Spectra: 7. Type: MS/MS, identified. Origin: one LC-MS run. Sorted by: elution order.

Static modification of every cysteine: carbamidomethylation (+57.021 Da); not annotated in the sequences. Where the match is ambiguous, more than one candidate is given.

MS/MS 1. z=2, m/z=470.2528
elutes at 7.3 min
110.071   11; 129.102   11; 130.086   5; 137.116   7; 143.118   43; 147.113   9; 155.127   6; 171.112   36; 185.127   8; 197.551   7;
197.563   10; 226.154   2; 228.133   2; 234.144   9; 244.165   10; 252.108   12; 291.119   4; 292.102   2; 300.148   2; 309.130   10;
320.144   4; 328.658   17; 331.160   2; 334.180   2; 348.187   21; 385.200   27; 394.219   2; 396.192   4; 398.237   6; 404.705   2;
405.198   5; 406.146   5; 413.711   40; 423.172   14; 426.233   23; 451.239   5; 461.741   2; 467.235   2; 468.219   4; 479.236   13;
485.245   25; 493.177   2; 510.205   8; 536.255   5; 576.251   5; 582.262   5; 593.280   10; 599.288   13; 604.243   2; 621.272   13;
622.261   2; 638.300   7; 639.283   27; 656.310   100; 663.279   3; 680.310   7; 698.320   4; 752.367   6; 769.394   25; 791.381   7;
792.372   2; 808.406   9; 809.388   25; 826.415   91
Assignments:
mz,ion
110.071,imm H
129.102,y1-18
130.086,y1-17
143.118,a2
147.113,y1
171.112,b2
228.133,internal-GIG
234.144,y2
252.108,internal-NH
300.148,y5^2+
309.130,internal-GNH
320.144,y6-17^2+
328.658,y6^2+
331.160,y3-17
348.187,y3
385.200,y7^2+
404.705,y8-18^2+
405.198,y8-17^2+
413.711,y8^2+
423.172,internal-GNHN
461.741,p-17^2+
467.235,y4-18
468.219,y4-17
485.245,y4
582.262,y5-17
599.288,y5
638.300,y6-18
639.283,y6-17
656.310,y6
752.367,y7-17
769.394,y7
808.406,y8-18
809.388,y8-17
826.415,y8
Ranked matches:
1. IGIGNHNSK (very strong, 99%)
Error: -2.5 ppm | Matched intensity: 77%

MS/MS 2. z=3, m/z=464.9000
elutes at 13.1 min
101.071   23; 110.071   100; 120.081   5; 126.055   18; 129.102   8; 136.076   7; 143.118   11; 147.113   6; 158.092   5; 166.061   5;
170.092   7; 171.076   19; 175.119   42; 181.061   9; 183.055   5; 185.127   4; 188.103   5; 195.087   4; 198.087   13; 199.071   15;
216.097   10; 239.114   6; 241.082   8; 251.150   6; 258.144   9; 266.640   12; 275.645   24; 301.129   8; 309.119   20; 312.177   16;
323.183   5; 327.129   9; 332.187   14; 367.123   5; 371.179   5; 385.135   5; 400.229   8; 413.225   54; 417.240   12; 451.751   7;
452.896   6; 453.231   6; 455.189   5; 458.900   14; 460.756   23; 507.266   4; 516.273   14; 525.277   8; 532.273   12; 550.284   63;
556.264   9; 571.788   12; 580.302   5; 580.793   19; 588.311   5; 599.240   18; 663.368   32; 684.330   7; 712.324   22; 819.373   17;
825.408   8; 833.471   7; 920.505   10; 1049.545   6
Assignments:
mz,ion
101.071,a1
110.071,imm H
158.092,y1-17
175.119,y1
188.103,a2
198.087,b2-18
199.071,b2-17
216.097,b2
239.114,internal-HT
251.150,internal-LH
258.144,internal-SGL
266.640,y4-18^2+
275.645,y4^2+
312.177,y2
323.183,y5-18^2+
327.129,b3-17
332.187,y5^2+
413.225,y3
417.240,y7^2+
451.751,y8-18^2+
455.189,b4-18
458.900,p-18^3+
460.756,y8^2+
516.273,y9-18^2+
525.277,y9^2+
532.273,y4-18
550.284,y4
580.302,y10-18^2+
580.793,y10-17^2+
599.240,b6-18
663.368,y5
712.324,b7-18
825.408,b8-18
833.471,y7
920.505,y8
1049.545,y9
Ranked matches:
1. QSQESGLLHTHR (strong, 90%)
Error: -8.9 ppm | Matched intensity: 73%

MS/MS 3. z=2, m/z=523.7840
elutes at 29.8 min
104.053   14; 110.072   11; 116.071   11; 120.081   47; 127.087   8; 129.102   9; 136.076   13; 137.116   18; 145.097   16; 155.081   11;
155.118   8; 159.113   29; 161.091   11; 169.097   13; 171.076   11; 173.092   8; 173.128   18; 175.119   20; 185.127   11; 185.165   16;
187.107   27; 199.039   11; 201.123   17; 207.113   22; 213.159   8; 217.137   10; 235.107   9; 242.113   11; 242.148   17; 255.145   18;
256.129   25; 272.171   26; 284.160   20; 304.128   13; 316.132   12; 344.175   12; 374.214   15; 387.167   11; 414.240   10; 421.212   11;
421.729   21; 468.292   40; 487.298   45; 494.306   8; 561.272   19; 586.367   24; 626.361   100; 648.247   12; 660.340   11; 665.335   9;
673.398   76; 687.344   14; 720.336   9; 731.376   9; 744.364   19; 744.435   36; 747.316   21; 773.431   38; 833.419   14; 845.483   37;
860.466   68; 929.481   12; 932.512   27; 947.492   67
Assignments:
mz,ion
120.081,imm F
127.087,internal-GP-28
155.081,internal-GP
159.113,a2
169.097,b2-18
175.119,y1
187.107,b2
207.113,internal-SF-28
235.107,internal-SF
255.145,y2-17
256.129,b3-18
272.171,y2
421.212,b4
421.729,y8-18^2+
468.292,y4
626.361,y6
773.431,y7
860.466,y8
929.481,y9-18
947.492,y9
Ranked matches:
1. VSSFTGPVPR (very strong, 99%)
Error: -2.1 ppm | Matched intensity: 46%

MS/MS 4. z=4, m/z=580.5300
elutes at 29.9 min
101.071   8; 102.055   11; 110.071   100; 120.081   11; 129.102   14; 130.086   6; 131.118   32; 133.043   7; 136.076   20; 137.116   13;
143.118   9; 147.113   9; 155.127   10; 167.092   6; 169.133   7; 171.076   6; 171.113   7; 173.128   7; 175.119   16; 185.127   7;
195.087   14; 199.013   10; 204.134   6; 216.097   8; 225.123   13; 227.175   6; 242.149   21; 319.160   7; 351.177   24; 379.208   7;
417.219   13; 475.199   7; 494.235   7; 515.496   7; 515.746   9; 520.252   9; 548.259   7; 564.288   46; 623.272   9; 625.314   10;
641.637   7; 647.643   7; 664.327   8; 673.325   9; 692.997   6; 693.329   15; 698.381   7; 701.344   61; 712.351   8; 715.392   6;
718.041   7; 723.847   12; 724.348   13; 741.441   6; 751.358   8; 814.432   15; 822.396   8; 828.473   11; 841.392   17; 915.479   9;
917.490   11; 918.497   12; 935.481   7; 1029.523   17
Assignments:
mz,ion
101.071,imm Q
102.055,imm E
110.071,imm H
120.081,imm F
133.043,imm C(cam)
143.118,internal-GL-28
167.092,internal-HG-28
171.113,internal-GL
175.119,y1
195.087,internal-HG
216.097,internal-NT
225.123,b2-17
242.149,b2
351.177,y5^2+
379.208,b3
417.219,y3
475.199,internal-CVNT
564.288,y4
673.325,y11^2+
692.997,y18^3+
693.329,y18^3+ 13C
701.344,y5
723.847,y12^2+
724.348,y12^2+ 13C
814.432,y6
915.479,y7
1029.523,y8
Ranked matches:
1. LQHGLEGHTGCVNTLHFNQR as its M+1 isotope (strong, 85%)
2. something else (very weak, 15%)
Matched intensity: 58%

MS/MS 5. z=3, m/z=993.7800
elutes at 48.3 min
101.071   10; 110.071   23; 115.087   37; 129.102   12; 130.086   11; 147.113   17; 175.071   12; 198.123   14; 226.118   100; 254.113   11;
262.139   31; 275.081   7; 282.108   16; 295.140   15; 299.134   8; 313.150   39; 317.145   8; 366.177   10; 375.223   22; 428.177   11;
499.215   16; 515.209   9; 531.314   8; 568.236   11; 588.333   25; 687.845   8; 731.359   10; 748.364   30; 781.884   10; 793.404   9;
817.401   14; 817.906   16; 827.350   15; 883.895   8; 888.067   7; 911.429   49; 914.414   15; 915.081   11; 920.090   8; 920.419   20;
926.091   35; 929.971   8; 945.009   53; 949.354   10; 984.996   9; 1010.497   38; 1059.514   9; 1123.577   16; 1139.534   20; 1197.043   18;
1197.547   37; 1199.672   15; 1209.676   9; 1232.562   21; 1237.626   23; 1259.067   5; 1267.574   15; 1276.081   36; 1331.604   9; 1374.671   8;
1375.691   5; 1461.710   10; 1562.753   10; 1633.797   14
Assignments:
mz,ion
101.071,imm Q
110.071,imm H
129.102,y1-18
130.086,y1-17
147.113,y1
175.071,a2
198.123,internal-PQ-28
226.118,internal-PQ
262.139,y2
275.081,internal-CN
282.108,b3-18
295.140,internal-SPQ-18
313.150,internal-SPQ
366.177,y7-17^2+
375.223,y3
428.177,b4
499.215,internal-PQSAD
515.209,b5
531.314,y5
568.236,b6-18
588.333,y6
687.845,y12^2+
731.359,y13^2+
748.364,y7
781.884,y14^2+
817.401,y15^2+
817.906,y15^2+ 13C
911.429,y8
926.091,y25^3+
1010.497,y9
1059.514,y19^2+
1123.577,y10
1139.534,y20^2+
1197.043,y21^2+
1197.547,y21^2+ 13C
1232.562,y22^2+
1237.626,y11
1267.574,y23-17^2+
1276.081,y23^2+
1331.604,y24-17^2+
1374.671,y12
1461.710,y13
1562.753,y14
1633.797,y15
Ranked matches:
1. DSPQSADCNQEIATSHNIVYCGGVLDK as its M+1 isotope (strong, 90%)
Matched intensity: 76%

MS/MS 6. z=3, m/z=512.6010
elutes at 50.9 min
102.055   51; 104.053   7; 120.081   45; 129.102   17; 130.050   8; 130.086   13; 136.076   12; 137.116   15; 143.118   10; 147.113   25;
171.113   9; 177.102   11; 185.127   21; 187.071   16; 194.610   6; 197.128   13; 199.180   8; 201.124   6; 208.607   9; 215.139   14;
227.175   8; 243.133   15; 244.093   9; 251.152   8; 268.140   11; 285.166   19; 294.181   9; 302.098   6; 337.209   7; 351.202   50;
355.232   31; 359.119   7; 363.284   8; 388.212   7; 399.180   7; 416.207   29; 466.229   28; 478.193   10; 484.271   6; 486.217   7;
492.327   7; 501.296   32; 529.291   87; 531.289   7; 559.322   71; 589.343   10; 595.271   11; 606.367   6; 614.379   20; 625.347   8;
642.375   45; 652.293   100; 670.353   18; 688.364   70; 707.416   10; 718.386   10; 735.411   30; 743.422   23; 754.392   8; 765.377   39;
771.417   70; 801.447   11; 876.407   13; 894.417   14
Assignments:
mz,ion
102.055,imm E
104.053,imm M
120.081,imm F
129.102,y1-18
130.086,y1-17
143.118,internal-LG-28
147.113,y1
171.113,internal-LG
187.071,internal-GE
199.180,internal-IL-28
208.607,b3^2+
215.139,internal-LE-28
227.175,internal-IL
243.133,internal-LE
268.140,b2-17
285.166,b2
294.181,y2
302.098,internal-GED
351.202,y3
359.119,internal-GEDG
388.212,a3
399.180,b3-17
416.207,b3
466.229,y4
501.296,a4
529.291,b4
595.271,y5
614.379,a5
625.347,b5-17
642.375,b5
652.293,y6
743.422,a6
754.392,b6-17
765.377,y7
771.417,b6
876.407,y8-18
894.417,y8
Ranked matches:
1. QRMILELGEDGFK (very strong, 99%)
Error: -0.1 ppm | Matched intensity: 68%

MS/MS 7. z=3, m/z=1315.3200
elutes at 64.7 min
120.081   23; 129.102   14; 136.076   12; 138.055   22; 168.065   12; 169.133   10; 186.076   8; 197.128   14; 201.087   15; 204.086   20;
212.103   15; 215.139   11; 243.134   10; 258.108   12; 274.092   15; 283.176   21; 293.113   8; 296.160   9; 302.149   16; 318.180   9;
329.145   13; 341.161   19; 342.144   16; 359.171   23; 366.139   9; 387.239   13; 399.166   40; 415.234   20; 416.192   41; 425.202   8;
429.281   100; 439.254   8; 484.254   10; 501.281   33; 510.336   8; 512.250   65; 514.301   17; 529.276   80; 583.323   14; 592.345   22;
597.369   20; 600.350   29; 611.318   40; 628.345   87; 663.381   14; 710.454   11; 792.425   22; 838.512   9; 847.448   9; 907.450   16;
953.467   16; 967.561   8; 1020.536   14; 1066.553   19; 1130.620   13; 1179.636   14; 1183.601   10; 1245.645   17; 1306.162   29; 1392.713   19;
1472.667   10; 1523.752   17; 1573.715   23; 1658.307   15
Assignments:
mz,ion
120.081,imm F
129.102,y1-18
136.076,imm Y
169.133,internal-VP-28
197.128,internal-VP
201.087,internal-EA
212.103,b2
215.139,internal-IT
243.134,internal-LE
283.176,internal-PGK
293.113,internal-YE
302.149,internal-PFG
318.180,internal-FGL
341.161,b3-18
342.144,b3-17
359.171,b3
399.166,b4-17
415.234,internal-PFGL
416.192,b4
429.281,y4
439.254,internal-PVLE
501.281,a5
512.250,b5-17
514.301,internal-PFGLV
529.276,b5
592.345,y5
600.350,a6
611.318,b6-17
628.345,b6
663.381,y6
792.425,y7
907.450,y8
1020.536,y9
1183.601,y10
1472.667,y12
1573.715,y13
1658.307,y29^2+
Ranked matches:
1. NPFGLVPVLENSQGQLIYESAITCEYLDEAYPGKK as its M+1 isotope (strong, 90%)
Matched intensity: 72%

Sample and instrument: Taxonomy: Homo sapiens. The sample: strain: HEK293; material: cells; extract: total proteome; method: SILAC labelling; fraction: 02. Protein cleavage by trypsin. Fragmented by HCD.